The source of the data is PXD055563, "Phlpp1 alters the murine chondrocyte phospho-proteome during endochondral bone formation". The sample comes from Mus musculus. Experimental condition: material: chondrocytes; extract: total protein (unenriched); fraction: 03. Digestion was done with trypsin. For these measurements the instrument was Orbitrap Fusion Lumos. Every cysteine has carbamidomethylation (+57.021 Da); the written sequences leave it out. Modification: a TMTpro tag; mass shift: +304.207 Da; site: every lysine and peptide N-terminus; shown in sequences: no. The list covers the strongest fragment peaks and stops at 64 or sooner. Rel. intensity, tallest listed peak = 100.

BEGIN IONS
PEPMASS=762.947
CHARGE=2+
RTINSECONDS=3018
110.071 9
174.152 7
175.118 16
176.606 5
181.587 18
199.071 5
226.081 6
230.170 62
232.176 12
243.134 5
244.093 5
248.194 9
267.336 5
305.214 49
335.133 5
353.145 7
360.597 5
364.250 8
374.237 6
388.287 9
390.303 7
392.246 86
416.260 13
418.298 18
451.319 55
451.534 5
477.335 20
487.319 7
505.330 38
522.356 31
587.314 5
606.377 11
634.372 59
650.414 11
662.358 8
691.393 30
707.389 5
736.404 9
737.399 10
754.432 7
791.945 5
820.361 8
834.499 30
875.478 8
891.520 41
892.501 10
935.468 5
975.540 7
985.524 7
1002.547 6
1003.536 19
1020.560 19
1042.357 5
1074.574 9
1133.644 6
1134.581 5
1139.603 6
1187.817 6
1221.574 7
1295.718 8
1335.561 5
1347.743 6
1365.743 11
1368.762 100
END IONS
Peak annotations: 243.134 IE internal; 305.214 intact tag; 364.250 a1; 392.246 b1; 451.319 y1; 477.335 a2; 487.319 b2-H2O; 505.330 b2; 522.356 y2; 606.377 a3; 634.372 b3; 650.414 y3; 691.393 b4; 754.432 precursor-NH3++; 834.499 y5; 875.478 b6; 891.520 y6; 975.540 a7; 985.524 b7-H2O; 1002.547 y7-H2O; 1003.536 b7; 1020.560 y7; 1074.574 b8; 1133.644 y8
Candidate peptides:
#1 SIEGPSQAK | 0.99
Modified residues: only the fixed ones
Elemental formula: C54[13C]14H115N13[15N]4O21
Explained intensity: 55%
Bond coverage: 7 of 8
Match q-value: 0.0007
Protein: Filamin-C (Flnc, Q8VHX6)
Taxon: Mus musculus
Observed mass: 1523.879 Da